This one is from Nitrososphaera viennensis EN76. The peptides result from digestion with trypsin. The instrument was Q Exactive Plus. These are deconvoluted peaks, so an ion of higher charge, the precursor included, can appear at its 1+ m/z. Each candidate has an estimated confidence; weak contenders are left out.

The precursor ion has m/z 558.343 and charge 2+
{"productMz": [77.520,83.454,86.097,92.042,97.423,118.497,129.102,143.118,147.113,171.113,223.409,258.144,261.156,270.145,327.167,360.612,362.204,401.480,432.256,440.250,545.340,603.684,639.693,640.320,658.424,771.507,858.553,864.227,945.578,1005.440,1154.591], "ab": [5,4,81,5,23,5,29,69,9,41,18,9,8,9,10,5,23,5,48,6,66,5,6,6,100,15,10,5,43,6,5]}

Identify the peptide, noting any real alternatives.
GLSSLLIGSLR
Probability correct: 0.99

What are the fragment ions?
86.097 = L/I immonium; 143.118 = a2; 171.113 = b2; 258.144 = b3; 327.167 = b4-H2O; 432.256 = y4; 440.250 = b5-H2O; 545.340 = y5; 658.424 = y6; 771.507 = y7; 945.578 = y9

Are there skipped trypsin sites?
None were missed.

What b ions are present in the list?
b2 and b3.

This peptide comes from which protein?
DNA polymerase (dpo, A0A060HR17), residues 555 to 565.

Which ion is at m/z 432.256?
The peak at m/z 432.256 is y4: the last 4 residues (GSLR), charge 1+.